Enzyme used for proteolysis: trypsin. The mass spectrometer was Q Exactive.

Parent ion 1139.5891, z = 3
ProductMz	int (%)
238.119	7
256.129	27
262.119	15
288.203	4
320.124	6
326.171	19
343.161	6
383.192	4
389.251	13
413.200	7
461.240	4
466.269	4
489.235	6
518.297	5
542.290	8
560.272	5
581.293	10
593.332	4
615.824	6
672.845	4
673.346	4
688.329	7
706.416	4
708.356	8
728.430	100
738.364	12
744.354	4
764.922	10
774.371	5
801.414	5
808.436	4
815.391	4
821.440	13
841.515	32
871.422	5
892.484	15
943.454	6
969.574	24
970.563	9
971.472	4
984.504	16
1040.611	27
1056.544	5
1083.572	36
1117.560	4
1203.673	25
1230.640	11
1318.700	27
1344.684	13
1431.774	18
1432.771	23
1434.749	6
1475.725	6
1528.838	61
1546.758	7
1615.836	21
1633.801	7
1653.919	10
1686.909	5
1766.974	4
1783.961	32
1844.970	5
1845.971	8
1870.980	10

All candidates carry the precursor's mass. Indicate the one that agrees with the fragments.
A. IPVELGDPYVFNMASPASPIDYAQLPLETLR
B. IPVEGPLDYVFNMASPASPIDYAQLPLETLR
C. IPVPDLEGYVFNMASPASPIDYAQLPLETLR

Choice B, IPVEGPLDYVFNMASPASPIDYAQLPLETLR. b and y ions matched in the spectrum: 25 for A, 27 for B and 25 for C.

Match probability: 95%
Fragment ions: internal ASP-H2O 238.12; internal ASP 256.13; internal FN 262.12; y2 288.20; internal PVE 326.17; internal SPAS 343.16; internal PVEG 383.19; y3 389.25; internal SPID 413.20; internal PASPI 466.27; internal PLDY 489.24; y4 518.30; internal PIDYA 560.27; internal PASPID 581.29; b6 593.33; internal PIDYAQ 688.33; b7 706.42; y6 728.43; y13²⁺ 764.92; y14²⁺ 808.44; b8 821.44; y7 841.52; y16²⁺ 892.48; y8 969.57; b9 984.50; y9 1040.61; b10 1083.57; y10 1203.67; b11 1230.64; y11 1318.70; b12 1344.68; y12 1431.77; y12 13C 1432.77; b13 1475.73; y13 1528.84; b14 1546.76; b15 1633.80; y15 1686.91; y16 1783.96; y17 1870.98